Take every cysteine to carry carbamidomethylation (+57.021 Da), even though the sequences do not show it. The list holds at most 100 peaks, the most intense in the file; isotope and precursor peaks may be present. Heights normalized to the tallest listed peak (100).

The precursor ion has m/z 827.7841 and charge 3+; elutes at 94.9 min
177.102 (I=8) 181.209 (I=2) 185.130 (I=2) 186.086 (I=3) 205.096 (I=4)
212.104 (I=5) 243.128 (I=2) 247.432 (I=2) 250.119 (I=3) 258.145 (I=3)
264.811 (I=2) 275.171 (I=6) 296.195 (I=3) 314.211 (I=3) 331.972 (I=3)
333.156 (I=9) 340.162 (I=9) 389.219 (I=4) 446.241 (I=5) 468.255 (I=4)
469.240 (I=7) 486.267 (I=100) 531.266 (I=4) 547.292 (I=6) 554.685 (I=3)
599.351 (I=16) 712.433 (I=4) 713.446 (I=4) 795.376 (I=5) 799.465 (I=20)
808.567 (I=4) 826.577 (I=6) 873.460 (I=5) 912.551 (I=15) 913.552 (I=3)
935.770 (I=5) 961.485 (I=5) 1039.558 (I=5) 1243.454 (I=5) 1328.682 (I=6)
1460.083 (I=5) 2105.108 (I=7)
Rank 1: GFQLTETIAIANYFLSLIPNQK
Reliability: very strong, 99%
Other candidates: none
Precursor error: -0.4 ppm
Matched intensity: 74%
Bonds covered: 12 of 21
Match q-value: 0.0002
Organism: Candida albicans
Residues the ladder does not order: G1-F2, E6-A9, I10-F14, Q21-K22
Fragment annotation: y2 at 275.171; y3 at 389.219; y4 at 486.267; y5 at 599.351; y6 at 712.433; y7 at 799.465; y8 at 912.551; b2 at 205.096; b3 at 333.156; b4 at 446.241; b5 at 547.292; b9 at 961.485; y2-NH3 at 258.145; y4-H2O at 468.255; y4-NH3 at 469.240; a2 at 177.102; internal IA at 185.130; internal AN at 186.086; internal PN at 212.104; internal PNQ at 340.162; y8 iso1 at 913.552

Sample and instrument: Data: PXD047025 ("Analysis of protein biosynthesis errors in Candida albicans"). Source species: Candida albicans. Sample details: strain: T0; genotype: wild type; material: cells; medium: YPD; time: exponential phase (OD 1.0-1.5). Protease for the digest: trypsin. Run on Q Exactive.